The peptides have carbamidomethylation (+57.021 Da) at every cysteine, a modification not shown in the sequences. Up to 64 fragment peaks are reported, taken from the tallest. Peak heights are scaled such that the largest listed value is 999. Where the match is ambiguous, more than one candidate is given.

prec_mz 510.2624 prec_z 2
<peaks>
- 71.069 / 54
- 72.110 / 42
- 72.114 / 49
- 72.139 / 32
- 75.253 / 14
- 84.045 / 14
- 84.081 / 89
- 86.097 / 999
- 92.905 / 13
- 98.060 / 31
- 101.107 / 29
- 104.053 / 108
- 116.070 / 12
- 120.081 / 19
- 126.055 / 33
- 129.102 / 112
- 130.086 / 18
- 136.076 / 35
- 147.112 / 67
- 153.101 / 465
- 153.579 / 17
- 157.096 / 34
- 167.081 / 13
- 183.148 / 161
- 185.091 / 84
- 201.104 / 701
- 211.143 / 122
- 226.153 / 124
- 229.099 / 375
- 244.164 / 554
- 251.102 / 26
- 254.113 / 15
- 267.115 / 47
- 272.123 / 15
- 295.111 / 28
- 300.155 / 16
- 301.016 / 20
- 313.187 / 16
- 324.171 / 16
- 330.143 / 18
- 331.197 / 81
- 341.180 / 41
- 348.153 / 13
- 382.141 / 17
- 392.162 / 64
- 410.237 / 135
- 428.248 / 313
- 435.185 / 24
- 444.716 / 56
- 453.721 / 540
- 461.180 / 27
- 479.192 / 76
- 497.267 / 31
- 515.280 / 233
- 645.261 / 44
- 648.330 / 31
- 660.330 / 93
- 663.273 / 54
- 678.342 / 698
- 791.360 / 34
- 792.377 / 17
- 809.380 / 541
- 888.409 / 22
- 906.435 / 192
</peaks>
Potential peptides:
- IPMYSPSPK | confident, 99%
Mods: none
Chemical formula: C47H74N10O13S
Calculated mass: 1018.5158 Da
Explained intensity: 87%
Cleavages seen: 8 of 8
From protein: Glutamine synthetase (glnA, A0A0K2G9R8)
Position in protein: 344-352
Protein's organism: Nitrospira moscoviensis
Annotated peaks: 86.10: imm(L/I) | 201.10: internal PM-CO | 678.34: y6 | 244.16: y2 | 809.38: y7 | 453.72: y8^2+ | 229.10: internal PM | 428.25: y4 | 515.28: y5 | 906.44: y8 | 183.15: a2 | 410.24: y4-H2O | 226.15: y2-H2O | 211.14: b2 | 129.10: y1-H2O | 104.05: imm(M) | 660.33: y6-H2O | 84.08: imm(K-NH3) | 185.09: internal SP | 331.20: y3 | 479.19: internal PMYS | 147.11: y1 | 392.16: internal PMY | 444.72: y8-H2O^2+ | 663.27: internal PMYSPS | 267.12: internal MY-CO | 136.08: imm(Y) | 157.10: internal SP-CO | 497.27: y5-H2O | 101.11: imm(K) | 295.11: internal MY | 251.10: internal YS | 435.19: internal YSPS | 130.09: y1-NH3 | 330.14: internal YSP-H2O | 382.14: internal MYS | 313.19: y3-H2O | 324.17: b3-H2O | 254.11: internal SPS-H2O | 272.12: internal SPS | 348.15: internal YSP | 167.08: internal SP-H2O

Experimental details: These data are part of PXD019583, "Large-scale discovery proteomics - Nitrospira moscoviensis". The sample was taken from Nitrospira moscoviensis. Recorded for this sample: run type: fraction series; strain: M-1; genome: NZ_CP011801.1; material: cells; medium: NOB mineral salts medium with nitrite; setting: membrane bioreactor, steady state; extract: soluble protein fraction, high pH reversed-phase fractionated; fraction: high pH fraction 5. Peptides were generated by digestion with trypsin. Instrument for these spectra: Q Exactive.